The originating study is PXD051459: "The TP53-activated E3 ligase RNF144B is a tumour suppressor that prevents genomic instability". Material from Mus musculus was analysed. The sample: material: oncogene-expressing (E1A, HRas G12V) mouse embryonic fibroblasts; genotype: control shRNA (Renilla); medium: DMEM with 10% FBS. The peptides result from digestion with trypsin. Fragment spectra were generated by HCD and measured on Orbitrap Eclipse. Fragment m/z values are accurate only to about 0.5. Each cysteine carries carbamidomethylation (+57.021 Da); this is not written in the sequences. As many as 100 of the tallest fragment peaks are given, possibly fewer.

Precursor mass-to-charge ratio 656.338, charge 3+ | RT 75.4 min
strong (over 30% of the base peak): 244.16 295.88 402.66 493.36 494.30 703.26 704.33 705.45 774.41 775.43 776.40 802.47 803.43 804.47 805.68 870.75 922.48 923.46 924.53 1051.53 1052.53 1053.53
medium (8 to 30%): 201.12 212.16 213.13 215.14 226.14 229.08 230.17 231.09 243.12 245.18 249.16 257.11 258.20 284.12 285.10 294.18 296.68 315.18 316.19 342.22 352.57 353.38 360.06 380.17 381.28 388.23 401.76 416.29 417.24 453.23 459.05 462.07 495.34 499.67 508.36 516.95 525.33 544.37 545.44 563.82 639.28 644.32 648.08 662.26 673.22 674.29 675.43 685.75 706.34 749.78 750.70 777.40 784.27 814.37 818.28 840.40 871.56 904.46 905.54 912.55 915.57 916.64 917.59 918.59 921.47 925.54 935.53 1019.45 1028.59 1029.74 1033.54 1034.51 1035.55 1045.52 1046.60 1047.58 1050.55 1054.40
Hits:
- MLQSGMRLQFGTSHVFK (0.99)
Mods: none
Backbone bonds with an ion: 5 of 16
From protein: Afadin (Afdn, Q9QZQ1)
Position in protein: 482-498
Protein's organism: Mus musculus
Termini: one end was not made by the enzyme
Assigned peaks: 294.18 [y2]; 775.43 [y7]; 922.48 [y8]; 462.07 [y8²⁺]; 1050.55 [y9]; 402.66 [b7²⁺]; 1045.52 [b9]